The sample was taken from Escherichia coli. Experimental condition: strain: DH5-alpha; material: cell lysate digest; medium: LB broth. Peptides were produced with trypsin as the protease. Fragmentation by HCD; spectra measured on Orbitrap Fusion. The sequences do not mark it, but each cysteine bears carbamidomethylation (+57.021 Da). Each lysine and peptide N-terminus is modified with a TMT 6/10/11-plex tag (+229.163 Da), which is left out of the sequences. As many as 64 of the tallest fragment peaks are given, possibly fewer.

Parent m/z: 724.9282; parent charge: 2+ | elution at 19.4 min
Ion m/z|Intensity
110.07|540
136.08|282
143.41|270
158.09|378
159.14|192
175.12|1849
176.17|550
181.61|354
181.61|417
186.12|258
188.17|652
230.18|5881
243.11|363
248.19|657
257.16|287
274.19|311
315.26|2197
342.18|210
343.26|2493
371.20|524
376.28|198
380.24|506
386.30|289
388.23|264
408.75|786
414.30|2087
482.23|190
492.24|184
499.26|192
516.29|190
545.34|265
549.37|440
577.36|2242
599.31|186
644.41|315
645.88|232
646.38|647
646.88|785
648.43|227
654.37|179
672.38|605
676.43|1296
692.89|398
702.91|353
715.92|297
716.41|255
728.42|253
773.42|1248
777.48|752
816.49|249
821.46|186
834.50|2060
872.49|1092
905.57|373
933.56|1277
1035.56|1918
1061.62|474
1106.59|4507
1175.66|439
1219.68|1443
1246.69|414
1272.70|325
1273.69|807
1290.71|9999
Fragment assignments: 175.12 = y1+, 274.19 = y2+, 388.23 = y3+, 516.29 = y4+, 672.38 = y6+, 773.42 = y7+, 872.49 = y8+, 1035.56 = y9+, 1106.59 = y10+, 343.26 = b1+, 414.30 = b2+, 577.36 = b3+, 676.43 = b4+, 777.48 = b5+, 834.50 = b6+, 933.56 = b7+, 1061.62 = b8+, 1175.66 = b9+, 158.09 = y1-NH3+, 257.16 = y2-NH3+, 371.20 = y3-NH3+, 499.26 = y4-NH3+, 816.49 = b6-H2O+, 315.26 = a1+, 386.30 = a2+, 549.37 = a3+, 905.57 = a7+, 715.92 = p-H2O++, 716.41 = p-NH3++, 243.11 = int(QN), 342.18 = int(VQN), 136.08 = imm Y
Hits:
* IAYVTGVQNVR, 0.99
Elemental formula: C62[13C]4H110N17[15N]O18; Calculated monoisotopic mass: 1447.8350 Da; Intensity explained: 52%; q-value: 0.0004; Protein: Asparagine--tRNA ligase (asnS, P58694); Location: 442-452; Protein's organism: Escherichia coli; Cleavage: one end was not made by the enzyme; Stretches of unproven order: none